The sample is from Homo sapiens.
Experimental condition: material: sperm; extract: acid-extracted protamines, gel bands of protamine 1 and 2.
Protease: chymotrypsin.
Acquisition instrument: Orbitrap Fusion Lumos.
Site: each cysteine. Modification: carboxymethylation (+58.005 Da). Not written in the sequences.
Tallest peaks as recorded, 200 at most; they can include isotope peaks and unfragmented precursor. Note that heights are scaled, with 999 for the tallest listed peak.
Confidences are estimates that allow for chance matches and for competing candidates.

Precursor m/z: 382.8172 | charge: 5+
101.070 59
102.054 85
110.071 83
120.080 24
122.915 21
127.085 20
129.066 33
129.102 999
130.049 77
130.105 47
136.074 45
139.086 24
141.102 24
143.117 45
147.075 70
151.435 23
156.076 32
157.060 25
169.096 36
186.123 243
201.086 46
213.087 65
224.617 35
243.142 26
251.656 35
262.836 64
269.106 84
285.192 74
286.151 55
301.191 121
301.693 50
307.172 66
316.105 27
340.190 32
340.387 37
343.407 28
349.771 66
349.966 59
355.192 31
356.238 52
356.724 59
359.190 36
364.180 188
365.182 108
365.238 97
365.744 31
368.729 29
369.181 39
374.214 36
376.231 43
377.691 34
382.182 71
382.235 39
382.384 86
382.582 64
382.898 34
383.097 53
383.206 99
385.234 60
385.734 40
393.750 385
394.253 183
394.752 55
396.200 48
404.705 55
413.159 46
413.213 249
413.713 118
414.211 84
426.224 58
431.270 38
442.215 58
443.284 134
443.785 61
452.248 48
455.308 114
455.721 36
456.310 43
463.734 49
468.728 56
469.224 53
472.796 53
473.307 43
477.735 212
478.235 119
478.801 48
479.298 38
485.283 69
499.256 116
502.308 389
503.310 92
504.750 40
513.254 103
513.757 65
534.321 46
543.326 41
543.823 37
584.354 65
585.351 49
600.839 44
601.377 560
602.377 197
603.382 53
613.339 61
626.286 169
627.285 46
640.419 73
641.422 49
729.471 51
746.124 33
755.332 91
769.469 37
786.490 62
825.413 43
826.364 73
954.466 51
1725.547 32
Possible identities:
* AKERQPDEAVGKVARKQ 0.98
Modified residues: none; Formula: C80H140N28O26; Calculated mass: 1909.0494 Da; Error: +0.1 ppm; Matched intensity: 58%; Cleavages seen: 12 of 16; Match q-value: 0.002; Organism: Homo sapiens; Peptide ends: one end was not made by the enzyme
Identified fragments: imm(Q) 101.07 | imm(E) 102.05 | y1-H2O+ 129.07 | y1-NH3+ 130.05 | y1+ 147.08 | GK internal 186.12 | EA internal 201.09 | PD internal 213.09 | b4++ 243.14 | y4++ 251.66 | y7+++ 262.84 | VGK internal 285.19 | ER internal 286.15 | y5++ 301.19 | y5++ isotope 301.69 | b5++ 307.17 | ARK internal 356.24 | y6-NH3++ 356.72 | y6++ 365.24 | y7-NH3++ 385.23 | y7-NH3++ isotope 385.73 | y7++ 393.75 | y7++ isotope 394.25 | y7++ 2nd isotope 394.75 | ERQ-H2O internal 396.20 | b7-NH3++ 404.71 | b7++ 413.21 | b7++ isotope 413.71 | ERQ internal 414.21 | y3+ 431.27 | y8++ 443.28 | y8++ isotope 443.79 | KVAR internal 455.31 | KVAR internal isotope 456.31 | b8-H2O++ 468.73 | b8++ 477.74 | b8++ isotope 478.24 | y9++ 478.80 | b4+ 485.28 | y4+ 502.31 | y4+ isotope 503.31 | b9++ 513.25 | b9++ isotope 513.76 | y10-H2O++ 534.32 | y10++ 543.33 | y10++ isotope 543.82 | y5-NH3+ 584.35 | y11++ 600.84 | y5+ 601.38 | y5+ isotope 602.38 | y5+ 2nd isotope 603.38 | b5+ 613.34 | y6+ 729.47 | y7-NH3+ 769.47 | y7+ 786.49 | b7+ 825.41 | b8+ 954.47